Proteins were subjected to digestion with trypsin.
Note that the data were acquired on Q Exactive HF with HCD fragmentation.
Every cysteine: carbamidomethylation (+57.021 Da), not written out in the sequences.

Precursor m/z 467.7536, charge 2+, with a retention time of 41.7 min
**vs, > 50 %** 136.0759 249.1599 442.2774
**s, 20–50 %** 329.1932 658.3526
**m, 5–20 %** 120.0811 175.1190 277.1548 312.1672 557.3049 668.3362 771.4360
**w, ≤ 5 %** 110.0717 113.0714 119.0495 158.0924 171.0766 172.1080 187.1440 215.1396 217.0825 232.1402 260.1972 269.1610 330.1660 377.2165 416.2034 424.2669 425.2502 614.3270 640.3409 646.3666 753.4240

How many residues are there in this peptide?
Its length is 8 residues.

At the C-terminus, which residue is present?
Arginine, written R.

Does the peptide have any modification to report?
Nope.

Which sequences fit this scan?
YLTDLPGR
Confidence: high

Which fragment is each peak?
136.0759: immonium Y, 158.0924: y1-NH3+, 175.1190: y1+, 187.1440: internal LT-CO, 215.1396: internal LT, 217.0825: internal TD, 232.1402: y2+, 249.1599: a2+, 277.1548: b2+, 312.1672: y3-NH3+, 329.1932: y3+, 330.1660: internal LTD, 377.2165: y7-H2O++, 424.2669: y4-H2O+, 425.2502: y4-NH3+, 442.2774: y4+, 557.3049: y5+, 640.3409: y6-H2O+, 658.3526: y6+, 753.4240: y7-H2O+, 771.4360: y7+

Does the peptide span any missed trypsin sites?
The peptide contains none.

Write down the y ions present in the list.
y1, y2, y3, y4, y5, y6 and y7.

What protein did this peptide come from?
Laminin subunit alpha-2 (LAMA2, P24043), residues 544 to 551.

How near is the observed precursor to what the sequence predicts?
By calculation the m/z is 467.7533, which means an error of +0.7 ppm.